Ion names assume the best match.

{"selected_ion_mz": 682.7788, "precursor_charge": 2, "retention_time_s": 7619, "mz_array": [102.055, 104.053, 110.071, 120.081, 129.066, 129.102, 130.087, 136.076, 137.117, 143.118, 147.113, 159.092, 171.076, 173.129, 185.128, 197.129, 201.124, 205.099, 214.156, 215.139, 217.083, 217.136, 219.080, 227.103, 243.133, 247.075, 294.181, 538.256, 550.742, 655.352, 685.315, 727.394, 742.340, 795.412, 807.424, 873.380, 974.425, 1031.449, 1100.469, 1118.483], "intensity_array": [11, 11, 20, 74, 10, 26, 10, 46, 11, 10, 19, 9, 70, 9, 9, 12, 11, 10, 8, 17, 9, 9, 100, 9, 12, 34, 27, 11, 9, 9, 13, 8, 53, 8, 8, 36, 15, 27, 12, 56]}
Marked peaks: 147.113: y1 +K, 294.181: y2 +F, 538.256: y4 +N[+0.9840]E, 685.315: y5 +F, 742.340: y6 +G, 873.380: y7 +M, 974.425: y8 +T, 1031.449: y9 +G, 1118.483: y10 +S, 247.075: b2 +DM, 129.102: y1-H2O, 130.087: y1-NH3, 1100.469: y10-H2O, 550.742: y10-H2O²⁺, 219.080: a2, 102.055: imm E, 104.053: imm M, 120.081: imm F
Sequences that fit: {"DMSGTMGFN[+0.9840]EFK": "99%"}
Elemental formula: C58H85N13O21S2 | Explained intensity: 63% | Bonds covered: 9 of 11 | Protein's organism: Homo sapiens | Measured neutral mass: 1363.543 Da

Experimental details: The sample is from Homo sapiens. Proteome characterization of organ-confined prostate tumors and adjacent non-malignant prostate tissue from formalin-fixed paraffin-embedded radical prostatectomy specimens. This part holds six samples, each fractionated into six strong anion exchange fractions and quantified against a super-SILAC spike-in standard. The sample: material: prostate tissue, FFPE radical prostatectomy; extract: whole cell protein extract, FASP digest; method: super-SILAC spike-in, SAX fractionation, Q Exactive. Proteolysis: trypsin. The method of fragmentation was HCD.